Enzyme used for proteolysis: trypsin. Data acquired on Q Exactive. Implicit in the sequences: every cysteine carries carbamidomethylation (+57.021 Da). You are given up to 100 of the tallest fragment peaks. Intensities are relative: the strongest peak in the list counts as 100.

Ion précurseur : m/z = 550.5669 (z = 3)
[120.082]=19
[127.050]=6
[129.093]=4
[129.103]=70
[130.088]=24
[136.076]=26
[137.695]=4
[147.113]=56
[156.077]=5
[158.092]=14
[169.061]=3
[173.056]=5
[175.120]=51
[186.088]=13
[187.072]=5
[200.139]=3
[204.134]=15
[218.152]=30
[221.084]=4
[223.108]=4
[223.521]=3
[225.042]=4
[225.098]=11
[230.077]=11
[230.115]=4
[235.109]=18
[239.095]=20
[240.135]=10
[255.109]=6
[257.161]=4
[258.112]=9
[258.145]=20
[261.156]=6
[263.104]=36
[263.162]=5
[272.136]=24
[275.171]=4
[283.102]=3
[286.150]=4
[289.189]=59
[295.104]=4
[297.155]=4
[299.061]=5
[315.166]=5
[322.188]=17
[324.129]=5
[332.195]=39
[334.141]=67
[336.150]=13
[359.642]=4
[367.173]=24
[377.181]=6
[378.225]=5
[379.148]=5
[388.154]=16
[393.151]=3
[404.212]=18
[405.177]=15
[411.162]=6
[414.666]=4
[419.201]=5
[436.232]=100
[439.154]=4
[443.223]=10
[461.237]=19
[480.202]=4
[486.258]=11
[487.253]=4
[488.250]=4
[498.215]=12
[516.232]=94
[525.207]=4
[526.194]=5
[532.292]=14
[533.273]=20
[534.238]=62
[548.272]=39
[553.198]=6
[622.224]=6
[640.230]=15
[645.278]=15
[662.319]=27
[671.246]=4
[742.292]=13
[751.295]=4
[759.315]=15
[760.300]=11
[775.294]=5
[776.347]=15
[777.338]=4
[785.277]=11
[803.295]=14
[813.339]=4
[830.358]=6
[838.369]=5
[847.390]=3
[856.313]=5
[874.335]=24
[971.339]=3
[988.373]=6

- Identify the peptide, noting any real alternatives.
  GGDGEHSYANNSEGQK [99%]

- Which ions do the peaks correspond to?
  129.103: y1-H2O; 130.088: y1-NH3; 136.076: immonium Y; 147.113: y1; 230.077: b3; 257.161: y2-H2O; 258.145: y2-NH3; 275.171: y2; 315.166: y3-NH3; 324.129: internal GEH; 332.195: y3; 393.151: b8-H2O++; 411.162: internal GEHS; 439.154: internal DGEH; 443.223: y4-H2O; 461.237: y4; 525.207: a6; 548.272: y5; 553.198: b6; 622.224: b7-H2O; 640.230: b7; 645.278: y6-NH3; 662.319: y6; 759.315: y7-NH3; 776.347: y7; 785.277: b8-H2O; 803.295: b8; 830.358: y8-NH3; 847.390: y8; 856.313: b9-H2O; 874.335: b9; 971.339: b10-NH3; 988.373: b10

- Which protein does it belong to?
  (thale cress) hypothetical protein (AT9943_LOCUS20708, A0A7G2FGQ0), residues 8 to 23 (shared; other genes: 5).

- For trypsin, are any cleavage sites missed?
  None.

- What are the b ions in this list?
  b3, b6, b7, b8, b9 and b10.